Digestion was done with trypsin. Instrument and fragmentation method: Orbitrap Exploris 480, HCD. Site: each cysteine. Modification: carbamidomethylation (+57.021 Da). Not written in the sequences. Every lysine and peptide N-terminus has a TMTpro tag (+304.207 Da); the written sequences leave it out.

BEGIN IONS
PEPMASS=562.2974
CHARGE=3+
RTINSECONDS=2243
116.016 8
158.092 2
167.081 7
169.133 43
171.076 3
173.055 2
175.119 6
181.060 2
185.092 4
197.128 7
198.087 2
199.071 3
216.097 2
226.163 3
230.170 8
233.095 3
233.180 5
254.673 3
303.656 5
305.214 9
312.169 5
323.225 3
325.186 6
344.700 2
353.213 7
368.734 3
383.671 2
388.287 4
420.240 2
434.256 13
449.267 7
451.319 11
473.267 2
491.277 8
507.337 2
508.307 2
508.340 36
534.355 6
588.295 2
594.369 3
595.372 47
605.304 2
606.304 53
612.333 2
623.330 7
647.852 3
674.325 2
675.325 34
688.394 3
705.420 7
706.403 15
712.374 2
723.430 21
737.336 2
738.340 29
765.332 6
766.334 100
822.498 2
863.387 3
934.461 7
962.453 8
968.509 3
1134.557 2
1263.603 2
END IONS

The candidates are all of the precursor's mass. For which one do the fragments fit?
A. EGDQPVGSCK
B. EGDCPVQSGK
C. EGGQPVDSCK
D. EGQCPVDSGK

(B)

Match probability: 99%
Fragment assignments:
169.133 → PV-CO internal
173.055 → GD internal
197.128 → PV internal
198.087 → QS-H2O internal
216.097 → QS internal
226.163 → y1++
254.673 → y2++
305.214 → intact tag
325.186 → PVQ internal
353.213 → y4-H2O++
434.256 → b1
451.319 → y1
473.267 → b2-H2O
491.277 → b2
508.340 → y2
588.295 → b3-H2O
595.372 → y3
606.304 → b3
705.420 → y4-H2O
706.403 → y4-NH3
723.430 → y4
738.340 → a4
766.334 → b4
822.498 → y5
863.387 → b5
934.461 → a6
962.453 → b6